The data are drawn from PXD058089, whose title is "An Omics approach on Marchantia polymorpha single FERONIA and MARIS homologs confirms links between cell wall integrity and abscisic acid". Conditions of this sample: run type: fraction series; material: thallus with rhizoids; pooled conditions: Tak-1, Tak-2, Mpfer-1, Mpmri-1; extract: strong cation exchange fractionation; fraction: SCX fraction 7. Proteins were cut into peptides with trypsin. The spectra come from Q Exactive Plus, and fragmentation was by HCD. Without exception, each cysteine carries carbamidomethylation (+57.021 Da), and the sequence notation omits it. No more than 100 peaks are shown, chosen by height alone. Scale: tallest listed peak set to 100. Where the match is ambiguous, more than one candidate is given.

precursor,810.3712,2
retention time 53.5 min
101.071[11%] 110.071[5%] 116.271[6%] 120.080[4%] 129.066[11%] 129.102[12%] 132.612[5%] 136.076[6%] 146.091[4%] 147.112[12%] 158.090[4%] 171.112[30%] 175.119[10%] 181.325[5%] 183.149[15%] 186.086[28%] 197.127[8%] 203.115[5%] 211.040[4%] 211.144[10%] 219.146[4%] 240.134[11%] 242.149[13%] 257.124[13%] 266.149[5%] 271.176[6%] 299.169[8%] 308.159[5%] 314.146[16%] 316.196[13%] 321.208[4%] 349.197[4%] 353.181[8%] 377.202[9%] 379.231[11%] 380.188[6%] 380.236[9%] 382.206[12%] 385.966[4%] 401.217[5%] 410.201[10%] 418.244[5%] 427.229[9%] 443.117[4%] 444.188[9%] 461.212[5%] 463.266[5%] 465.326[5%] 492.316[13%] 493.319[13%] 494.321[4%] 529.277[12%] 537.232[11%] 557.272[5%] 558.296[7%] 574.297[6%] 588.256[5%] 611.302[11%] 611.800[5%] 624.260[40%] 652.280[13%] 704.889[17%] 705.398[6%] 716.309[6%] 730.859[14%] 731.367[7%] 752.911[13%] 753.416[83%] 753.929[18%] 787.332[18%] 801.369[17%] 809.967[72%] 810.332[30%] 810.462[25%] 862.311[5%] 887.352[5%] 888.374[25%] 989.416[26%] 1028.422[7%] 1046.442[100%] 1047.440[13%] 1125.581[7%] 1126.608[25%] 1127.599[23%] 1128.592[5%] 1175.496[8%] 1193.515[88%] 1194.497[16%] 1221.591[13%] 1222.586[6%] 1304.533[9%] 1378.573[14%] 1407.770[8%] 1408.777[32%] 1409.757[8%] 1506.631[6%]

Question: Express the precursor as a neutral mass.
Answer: 1618.728 Da, i.e. (m/z − 1.00728) × 2.

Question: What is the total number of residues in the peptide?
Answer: Its length is 15 residues.

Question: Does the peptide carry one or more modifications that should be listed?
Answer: No, nothing to report.

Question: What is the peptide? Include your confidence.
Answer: LGAGQFGTTYSCTEK
Reliability: secure

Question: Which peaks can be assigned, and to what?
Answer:
ion	m/z
Q immonium	101.07
F immonium	120.08
GA internal	129.07
y1-H2O	129.10
Y immonium	136.08
y1	147.11
GQ-CO internal	158.09
b2	171.11
GQ internal	186.09
b3	242.15
AGQ internal	257.12
a4	271.18
b4	299.17
GAGQ internal	314.15
y3	377.20
b5-NH3	410.20
b5	427.23
y4	537.23
b6-NH3	557.27
b6	574.30
y10-H2O++	588.26
y5	624.26
y11-H2O++	652.28
y13-H2O++	716.31
y6	787.33
prec-H2O++	801.37
y7	888.37
y8	989.42
y9-H2O	1028.42
y9	1046.44
y9 isotope	1047.44
y10-H2O	1175.50
y10	1193.52
y11-NH3	1304.53

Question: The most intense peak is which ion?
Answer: Peak at m/z 1046.442, assigned y9: the last 9 residues (GTTYSCTEK), charge 1+.

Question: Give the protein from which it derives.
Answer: non-specific serine/threonine protein kinase (AXG93_4382s1030, A0A176VNU7), residues 52 to 66; the same sequence is also encoded elsewhere (other genes: 1).

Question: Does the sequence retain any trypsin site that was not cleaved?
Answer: No, none.

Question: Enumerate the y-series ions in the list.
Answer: y1, y3, y4, y5, y6, y7, y8, y9 and y10.